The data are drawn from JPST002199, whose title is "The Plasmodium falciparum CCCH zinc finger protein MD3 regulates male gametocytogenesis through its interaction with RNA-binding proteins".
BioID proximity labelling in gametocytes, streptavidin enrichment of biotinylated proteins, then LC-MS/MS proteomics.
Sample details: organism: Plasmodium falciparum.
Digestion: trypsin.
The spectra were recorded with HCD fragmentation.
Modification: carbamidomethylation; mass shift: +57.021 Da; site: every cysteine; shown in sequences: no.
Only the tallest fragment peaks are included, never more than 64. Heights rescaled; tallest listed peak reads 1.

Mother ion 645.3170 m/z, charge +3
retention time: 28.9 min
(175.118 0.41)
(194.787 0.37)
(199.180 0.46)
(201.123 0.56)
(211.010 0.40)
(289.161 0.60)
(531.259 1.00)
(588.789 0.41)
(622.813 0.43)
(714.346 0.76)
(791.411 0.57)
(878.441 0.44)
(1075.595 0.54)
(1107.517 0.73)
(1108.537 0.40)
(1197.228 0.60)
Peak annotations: 175.118 [y1] | 289.161 [y2] | 531.259 [y4] | 714.346 [b6] | 791.411 [y6] | 878.441 [y7] | 1107.517 [y9]
Ranking:
* NKDDQLINDSFIQNNR	strong, 90%
Modifications: none; Explained intensity: 52%; Backbone bonds with an ion: 7 of 15; Order taken from the database: N1-L6, N8-D9, F11-I12, Q13-N14